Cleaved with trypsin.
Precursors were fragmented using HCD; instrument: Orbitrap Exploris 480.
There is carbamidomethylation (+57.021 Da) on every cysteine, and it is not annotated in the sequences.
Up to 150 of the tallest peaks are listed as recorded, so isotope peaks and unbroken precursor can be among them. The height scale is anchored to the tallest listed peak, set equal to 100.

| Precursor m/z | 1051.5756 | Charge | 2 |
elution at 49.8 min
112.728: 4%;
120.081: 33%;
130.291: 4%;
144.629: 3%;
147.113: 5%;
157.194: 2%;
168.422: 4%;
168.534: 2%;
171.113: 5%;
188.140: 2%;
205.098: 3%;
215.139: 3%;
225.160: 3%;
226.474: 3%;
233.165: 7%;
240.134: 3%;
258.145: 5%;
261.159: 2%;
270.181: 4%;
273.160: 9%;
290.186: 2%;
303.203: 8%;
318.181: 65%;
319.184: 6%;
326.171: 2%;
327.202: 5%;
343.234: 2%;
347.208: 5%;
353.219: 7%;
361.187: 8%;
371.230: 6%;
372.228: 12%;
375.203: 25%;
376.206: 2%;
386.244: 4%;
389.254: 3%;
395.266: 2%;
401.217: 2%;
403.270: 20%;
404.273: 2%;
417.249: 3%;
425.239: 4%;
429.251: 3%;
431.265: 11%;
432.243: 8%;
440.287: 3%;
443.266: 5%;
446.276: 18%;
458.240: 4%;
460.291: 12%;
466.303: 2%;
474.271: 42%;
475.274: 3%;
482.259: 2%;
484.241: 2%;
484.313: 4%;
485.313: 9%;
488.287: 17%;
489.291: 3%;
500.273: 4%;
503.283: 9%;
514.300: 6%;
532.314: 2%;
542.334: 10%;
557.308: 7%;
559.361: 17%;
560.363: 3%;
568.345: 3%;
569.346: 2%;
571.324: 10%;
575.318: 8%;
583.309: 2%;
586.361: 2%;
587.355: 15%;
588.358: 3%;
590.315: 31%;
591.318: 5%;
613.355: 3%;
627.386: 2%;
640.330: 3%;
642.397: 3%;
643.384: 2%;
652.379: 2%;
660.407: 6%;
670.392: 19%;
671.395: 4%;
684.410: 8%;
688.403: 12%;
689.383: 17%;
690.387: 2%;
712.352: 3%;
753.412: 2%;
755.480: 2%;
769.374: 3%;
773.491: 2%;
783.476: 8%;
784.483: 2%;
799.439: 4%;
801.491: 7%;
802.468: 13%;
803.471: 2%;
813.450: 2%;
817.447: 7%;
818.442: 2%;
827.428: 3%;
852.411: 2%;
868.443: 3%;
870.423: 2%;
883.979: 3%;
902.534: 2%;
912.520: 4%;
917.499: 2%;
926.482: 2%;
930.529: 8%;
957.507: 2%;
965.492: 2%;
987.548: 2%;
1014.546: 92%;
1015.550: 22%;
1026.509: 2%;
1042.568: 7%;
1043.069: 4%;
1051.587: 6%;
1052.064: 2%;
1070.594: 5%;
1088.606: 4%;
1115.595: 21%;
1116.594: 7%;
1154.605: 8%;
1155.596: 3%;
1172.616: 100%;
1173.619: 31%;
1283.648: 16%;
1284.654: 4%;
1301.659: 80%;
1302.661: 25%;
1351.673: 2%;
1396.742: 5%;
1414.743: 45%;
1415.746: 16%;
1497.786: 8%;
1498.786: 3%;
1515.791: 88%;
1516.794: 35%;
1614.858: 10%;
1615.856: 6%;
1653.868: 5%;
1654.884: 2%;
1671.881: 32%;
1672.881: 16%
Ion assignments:
147.113: y1 +K
303.203: y3 +GV
432.243: y4 +E
503.283: y5 +A
590.315: y6 +S
689.383: y7 +V
802.468: y8 +I
917.499: y9 +D
1014.546: y10 +P
1115.595: y11 +T
1172.616: y12 +G
1301.659: y13 +E
1414.743: y14 +L
1515.791: y15 +T
1614.858: y16 +V
1671.881: y17 +G
171.113: b2 +IG
318.181: b3 +F
431.265: b4 +I
488.287: b5 +G
587.355: b6 +V
688.403: b7 +T
801.491: b8 +L
930.529: b9 +E
987.548: b10 +G
1088.606: b11 +T
1154.605: y12-H2O
1283.648: y13-H2O
1396.742: y14-H2O
1497.786: y15-H2O
1653.868: y17-H2O
883.979: y18-H2O++
957.507: y19-H2O++
670.392: b7-H2O
783.476: b8-H2O
912.520: b9-H2O
1070.594: b11-H2O
290.186: a3
403.270: a4
460.291: a5
559.361: a6
660.407: a7
773.491: a8
902.534: a9
1042.568: parent-H2O++
205.098: internal GF
215.139: internal TL
233.165: internal FI-CO
240.134: internal GVT-H2O
258.145: internal GVT
261.159: internal FI
270.181: internal IGV
326.171: internal PDI
371.230: internal IGVT
375.203: internal GFIG
417.249: internal FIGV
425.239: internal PDIV
583.309: internal PDIVSA
120.081: imm(F)
319.184: b3 isotope
376.206: internal GFIG isotope
404.273: a4 isotope
489.291: b5 isotope
560.363: a6 isotope
588.358: b6 isotope
591.318: y6 isotope
671.395: b7-H2O isotope
690.387: y7 isotope
784.483: b8-H2O isotope
803.471: y8 isotope
1015.550: y10 isotope
1043.069: parent-H2O++ isotope
1116.594: y11 isotope
1173.619: y12 isotope
1284.654: y13-H2O isotope
1302.661: y13 isotope
1415.746: y14 isotope
1498.786: y15-H2O isotope
1516.794: y15 isotope
1615.856: y16 isotope
1654.884: y17-H2O isotope
1672.881: y17 isotope
Peptide matches:
  IGFIGVTLEGTPDIVSAEGVK	very high
Modifications: none | Formula: C95H156N22O31 | Intensity explained: 79% | Bonds covered: 18 of 20 | Residues the ladder does not order: I1-G2, G19-V20